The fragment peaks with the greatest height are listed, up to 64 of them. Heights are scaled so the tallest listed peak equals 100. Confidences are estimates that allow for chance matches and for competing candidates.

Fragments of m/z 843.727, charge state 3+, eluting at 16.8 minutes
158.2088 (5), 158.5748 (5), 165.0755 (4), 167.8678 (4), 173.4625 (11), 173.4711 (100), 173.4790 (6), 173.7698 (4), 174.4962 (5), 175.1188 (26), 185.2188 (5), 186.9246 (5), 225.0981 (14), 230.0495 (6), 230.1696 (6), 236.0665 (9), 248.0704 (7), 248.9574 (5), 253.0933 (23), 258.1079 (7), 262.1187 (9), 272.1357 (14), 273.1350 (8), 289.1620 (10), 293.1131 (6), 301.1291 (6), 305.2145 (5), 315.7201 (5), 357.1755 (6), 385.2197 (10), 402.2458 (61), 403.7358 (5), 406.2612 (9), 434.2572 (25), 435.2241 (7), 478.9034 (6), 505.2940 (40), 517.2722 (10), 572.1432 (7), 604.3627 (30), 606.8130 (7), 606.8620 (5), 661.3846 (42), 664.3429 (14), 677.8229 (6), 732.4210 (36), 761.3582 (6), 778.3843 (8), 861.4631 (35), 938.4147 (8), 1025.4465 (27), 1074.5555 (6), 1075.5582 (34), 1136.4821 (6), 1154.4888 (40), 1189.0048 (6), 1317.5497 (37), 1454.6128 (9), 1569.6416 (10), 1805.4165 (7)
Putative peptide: [iTRAQ8plex]-EAVGAEVDHYESC[Carbamidomethyl]NFDINR (very strong, 99%)
PTMs: an iTRAQ 8-plex tag on the N-terminus and carbamidomethylation on C13
Elemental formula: C100[13C]7H161N30[15N]O38S
Backbone bonds with an ion: 18 of 18
Labelled peaks: {"175.1188": "y1", "225.0981": "internal DH-CO", "248.0704": "internal SC[Carbamidomethyl]", "253.0933": "internal DH", "258.1079": "internal GAE", "262.1187": "internal NF", "272.1357": "y2-NH3", "273.1350": "internal HY-CO", "289.1620": "y2", "293.1131": "internal YE", "301.1291": "internal HY", "305.2145": "tag ion", "357.1755": "internal VGAE", "385.2197": "y3-NH3", "402.2458": "y3", "406.2612": "a1", "434.2572": "b1", "505.2940": "b2", "517.2722": "y4", "604.3627": "b3", "606.8130": "b9++", "661.3846": "b4", "664.3429": "y5", "732.4210": "b5", "761.3582": "y6-NH3", "778.3843": "y6", "861.4631": "b6", "938.4147": "y7", "1025.4465": "y8", "1075.5582": "b8", "1136.4821": "y9-H2O", "1154.4888": "y9", "1317.5497": "y10", "1454.6128": "y11", "1569.6416": "y12"}

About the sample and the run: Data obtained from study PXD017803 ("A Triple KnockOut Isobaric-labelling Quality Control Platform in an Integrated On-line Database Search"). The biological source of the sample is Saccharomyces cerevisiae. The study presents a quality control platform for isobaric-tag (TMTpro) quantification built on a Triple Knock-Out yeast digest standard, in which knockout channels reveal ratio compression from ion interference. Labelled standard digests are acquired with different acquisition methods to compare interference and instrument performance. Peptides were generated by digestion with trypsin. Fragmented using HCD.